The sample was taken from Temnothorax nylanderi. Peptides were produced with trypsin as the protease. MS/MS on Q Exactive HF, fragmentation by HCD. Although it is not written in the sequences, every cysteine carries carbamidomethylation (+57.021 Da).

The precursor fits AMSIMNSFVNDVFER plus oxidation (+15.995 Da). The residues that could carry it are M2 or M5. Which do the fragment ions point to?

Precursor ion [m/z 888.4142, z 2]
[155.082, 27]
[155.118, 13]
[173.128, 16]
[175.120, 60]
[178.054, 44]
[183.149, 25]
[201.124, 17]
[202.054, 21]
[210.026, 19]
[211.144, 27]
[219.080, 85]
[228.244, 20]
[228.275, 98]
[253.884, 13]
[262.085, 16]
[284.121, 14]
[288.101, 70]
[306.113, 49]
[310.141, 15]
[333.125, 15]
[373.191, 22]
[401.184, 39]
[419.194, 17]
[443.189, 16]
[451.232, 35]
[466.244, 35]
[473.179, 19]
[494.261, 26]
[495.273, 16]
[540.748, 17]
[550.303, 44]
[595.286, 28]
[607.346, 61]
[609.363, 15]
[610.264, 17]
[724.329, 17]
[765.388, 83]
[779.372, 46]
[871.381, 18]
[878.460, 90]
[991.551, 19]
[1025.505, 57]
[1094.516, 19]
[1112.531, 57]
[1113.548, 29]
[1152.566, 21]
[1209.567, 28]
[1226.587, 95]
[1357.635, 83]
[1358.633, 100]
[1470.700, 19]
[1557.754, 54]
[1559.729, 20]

Site: M2. Peptide: AM[Oxidation]SIMNSFVNDVFER. Looking at b2 at 219.080, y11 at 1357.635 and y13 at 1557.754, the match is with M2, not with M5.

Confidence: 0.99
Peak labels:
1358.633  y11 M+1
1226.587  y10
219.080  b2
1357.635  y11
288.101  b3-H2O
175.120  y1
1112.531  y9
1025.505  y8
1557.754  y13
306.113  b3
779.372  y6
550.303  y4
401.184  b4-H2O
451.232  y3
1209.567  y10-NH3
155.082  b2-CH4SO
1094.516  y9-H2O
1470.700  y12
419.194  b4
201.124  SI internal
173.128  SI-CO internal
333.125  MNS internal